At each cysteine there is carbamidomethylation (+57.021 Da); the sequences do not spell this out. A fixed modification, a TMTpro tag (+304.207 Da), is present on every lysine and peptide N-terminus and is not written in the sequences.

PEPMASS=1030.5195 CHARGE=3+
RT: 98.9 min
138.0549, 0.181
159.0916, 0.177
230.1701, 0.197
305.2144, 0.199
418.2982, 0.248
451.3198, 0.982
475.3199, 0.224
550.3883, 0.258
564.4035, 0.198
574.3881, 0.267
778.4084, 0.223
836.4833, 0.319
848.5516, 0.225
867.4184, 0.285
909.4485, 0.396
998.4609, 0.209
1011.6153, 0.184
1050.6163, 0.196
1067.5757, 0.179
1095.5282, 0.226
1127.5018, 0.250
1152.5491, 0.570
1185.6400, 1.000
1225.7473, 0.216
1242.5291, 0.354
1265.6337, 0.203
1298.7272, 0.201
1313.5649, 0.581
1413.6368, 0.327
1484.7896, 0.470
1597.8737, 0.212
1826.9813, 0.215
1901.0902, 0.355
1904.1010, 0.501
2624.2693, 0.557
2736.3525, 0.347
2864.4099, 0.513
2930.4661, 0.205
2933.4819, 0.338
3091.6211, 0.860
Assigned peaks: y1 = 451.3198, b9 = 1313.5649, b8 = 1242.5291, b5 = 867.4184, y2 = 550.3883, b7 = 1127.5018, b1 = 418.2982, b6 = 998.4609, intact tag = 305.2144, y6 = 1067.5757
Suggested sequence: LDSCSMEDAVQILQQCEDLVK
Posterior probability: 0.90
Molecular formula: C117[13C]14H219N29[15N]4O45S3
Monoisotopic mass: 3088.5376 Da
Precursor error: -0.3 ppm
Intensity explained: 26%
Source protein: Glutamate receptor-interacting protein 1 (Grip1, P97879)
Organism: Rattus norvegicus
Order not shown by the fragments: D2-S5, V10-Q15, C16-L19
Probably co-isolated: GLVFDTLYGNLLK/2 at m/z 1031.12, with b2 = 475.3199, y2 = 564.4035, b3 = 574.3881, b5 = 836.4833, y5 = 848.5516, y6 = 1011.6153, b7 = 1050.6163, y8 = 1225.7473

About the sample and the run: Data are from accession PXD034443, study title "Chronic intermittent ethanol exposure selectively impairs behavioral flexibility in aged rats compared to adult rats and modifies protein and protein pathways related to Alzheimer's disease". The analysed material came from Rattus norvegicus. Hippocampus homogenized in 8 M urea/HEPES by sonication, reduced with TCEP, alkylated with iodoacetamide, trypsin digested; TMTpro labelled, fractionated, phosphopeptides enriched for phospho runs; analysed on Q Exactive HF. The digesting enzyme was trypsin. The measurements were made on Q Exactive HF.